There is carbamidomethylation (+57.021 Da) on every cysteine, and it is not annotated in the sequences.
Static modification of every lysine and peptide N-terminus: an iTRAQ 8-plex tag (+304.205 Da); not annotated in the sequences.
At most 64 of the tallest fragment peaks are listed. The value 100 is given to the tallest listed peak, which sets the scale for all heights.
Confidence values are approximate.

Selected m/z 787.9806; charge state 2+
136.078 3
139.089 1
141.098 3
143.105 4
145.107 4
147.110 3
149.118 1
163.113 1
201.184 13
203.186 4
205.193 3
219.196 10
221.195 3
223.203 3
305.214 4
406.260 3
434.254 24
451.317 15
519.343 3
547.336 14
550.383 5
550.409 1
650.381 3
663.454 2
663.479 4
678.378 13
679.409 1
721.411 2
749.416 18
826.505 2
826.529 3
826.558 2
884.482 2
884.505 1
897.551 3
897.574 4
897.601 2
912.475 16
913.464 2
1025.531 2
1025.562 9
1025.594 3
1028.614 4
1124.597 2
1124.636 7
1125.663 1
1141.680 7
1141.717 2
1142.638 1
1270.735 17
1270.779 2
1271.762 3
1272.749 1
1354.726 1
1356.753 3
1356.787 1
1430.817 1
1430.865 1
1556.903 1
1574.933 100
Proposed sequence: ELMAYLVK
ID confidence: 99%
Also possible: none close
Chemical formula: C59[13C]14H123N15[15N]2O18S | Monoisotopic mass: 1573.9363 Da | Precursor error: +6.6 ppm | Share of listed intensity explained: 69% | Bond coverage: 7 of 7 | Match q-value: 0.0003 | From protein: phosphoglucomutase (alpha-D-glucose-1,6-bisphosphate-dependent) (Ahy_A05g022320, A0A444Z2W0) | Protein positions: 459-466 | Observed mass: 1573.947 Da | Order not shown by the fragments: none
Fragment annotation:
- 451.32: y1
- 550.38: y2
- 663.48: y3
- 826.53: y4
- 897.57: y5
- 1028.61: y6
- 1141.68: y7
- 434.25: b1
- 547.34: b2
- 678.38: b3
- 749.42: b4
- 912.48: b5
- 1025.56: b6
- 1124.64: b7
- 406.26: a1
- 519.34: a2
- 650.38: a3
- 884.48: a5
- 1574.93: parent
- 136.08: imm(Y)
- 305.21: cleaved tag

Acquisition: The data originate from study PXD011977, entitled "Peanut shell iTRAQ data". The sample comes from Arachis hypogaea. Proteins were digested with trypsin. Instrument | TripleTOF 5600.